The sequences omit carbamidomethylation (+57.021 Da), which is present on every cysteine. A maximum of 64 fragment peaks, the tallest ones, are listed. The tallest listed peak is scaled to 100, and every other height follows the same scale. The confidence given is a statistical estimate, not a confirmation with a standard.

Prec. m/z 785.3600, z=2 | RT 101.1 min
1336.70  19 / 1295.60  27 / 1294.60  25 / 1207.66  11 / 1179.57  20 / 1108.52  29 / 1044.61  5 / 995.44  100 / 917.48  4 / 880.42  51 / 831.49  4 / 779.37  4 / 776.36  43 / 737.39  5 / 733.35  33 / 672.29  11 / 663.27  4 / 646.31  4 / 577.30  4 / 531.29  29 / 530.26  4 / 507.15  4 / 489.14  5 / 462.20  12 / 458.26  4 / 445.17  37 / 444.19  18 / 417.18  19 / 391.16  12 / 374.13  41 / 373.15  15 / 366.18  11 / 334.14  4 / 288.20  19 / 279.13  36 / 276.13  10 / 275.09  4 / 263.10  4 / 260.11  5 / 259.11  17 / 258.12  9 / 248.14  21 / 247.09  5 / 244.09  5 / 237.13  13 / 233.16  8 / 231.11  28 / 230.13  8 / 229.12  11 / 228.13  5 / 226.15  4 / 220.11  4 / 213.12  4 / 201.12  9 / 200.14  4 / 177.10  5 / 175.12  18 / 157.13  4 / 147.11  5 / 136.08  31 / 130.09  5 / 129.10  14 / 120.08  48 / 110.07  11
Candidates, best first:
1) QFDAIDFSDNEIR	0.99
PTMs: none
Monoisotopic mass: 1568.7107 Da
Error: -3.3 ppm
Explained intensity: 69%
Cleavages seen: 10 of 12
Organism: Homo sapiens
Precursor neutral mass: 1568.705 Da
Annotated peaks:
immonium F	120.08
y1	175.12
int ID-CO	201.12
int ID	229.12
int NE	244.09
a2	248.14
b2-H2O	258.12
b2-NH3	259.11
int FD	263.10
b2	276.13
y2	288.20
int FDA	334.14
b3-H2O	373.15
b3-NH3	374.13
b3	391.16
b4-H2O	444.19
b4-NH3	445.17
b4	462.20
y4	531.29
y5	646.31
b6-H2O	672.29
y6	733.35
p-H2O^2+	776.36
y7	880.42
y8	995.44
y9	1108.52
y10	1179.57
y11	1294.60
y11 isotope	1295.60

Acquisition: Sampled organism(s): Homo sapiens. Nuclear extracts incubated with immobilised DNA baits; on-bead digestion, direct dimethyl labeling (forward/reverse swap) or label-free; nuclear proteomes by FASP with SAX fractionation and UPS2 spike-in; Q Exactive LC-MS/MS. Fragmentation by HCD.